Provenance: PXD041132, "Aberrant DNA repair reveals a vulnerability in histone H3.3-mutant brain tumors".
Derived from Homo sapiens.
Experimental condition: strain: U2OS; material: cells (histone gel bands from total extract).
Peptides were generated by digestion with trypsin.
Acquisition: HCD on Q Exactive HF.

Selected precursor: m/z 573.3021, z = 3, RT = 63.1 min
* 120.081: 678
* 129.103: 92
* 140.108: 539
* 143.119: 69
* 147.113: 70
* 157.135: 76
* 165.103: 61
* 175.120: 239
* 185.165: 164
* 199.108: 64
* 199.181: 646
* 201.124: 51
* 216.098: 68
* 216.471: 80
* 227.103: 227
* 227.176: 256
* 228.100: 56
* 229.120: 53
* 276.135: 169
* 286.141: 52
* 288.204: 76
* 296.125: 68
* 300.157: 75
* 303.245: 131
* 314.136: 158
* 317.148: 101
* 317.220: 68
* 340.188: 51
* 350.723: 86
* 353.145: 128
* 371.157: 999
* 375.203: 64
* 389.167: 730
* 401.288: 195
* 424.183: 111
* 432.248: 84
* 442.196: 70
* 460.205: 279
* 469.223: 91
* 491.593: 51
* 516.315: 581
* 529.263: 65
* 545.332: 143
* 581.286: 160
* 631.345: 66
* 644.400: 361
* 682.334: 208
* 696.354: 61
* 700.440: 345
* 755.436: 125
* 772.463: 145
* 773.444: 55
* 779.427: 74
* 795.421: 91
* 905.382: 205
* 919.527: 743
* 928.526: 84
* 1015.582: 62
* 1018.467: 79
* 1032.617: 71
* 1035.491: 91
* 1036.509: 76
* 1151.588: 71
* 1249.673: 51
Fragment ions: 175.12: y1, 288.20: y2, 401.29: y3, 516.32: y4, 700.44: y5, 350.72: y5++, 1015.58: y8, 1249.67: y10, 469.22: b4, 905.38: b8, 1018.47: b9, 120.08: immonium F
Rank 1: FPSHFSSDLK(+56.03)DLLR
Probability: 90%
Chemical formula: C79H120N20O23
Monoisotopic mass: 1716.8835 Da
Precursor error: +0.6 ppm
Explained intensity: 24%
Bond coverage: 8 of 13
Precursor neutral mass: 1716.884 Da
Order not shown by the fragments: F1-H4, F5-S6, S7-D8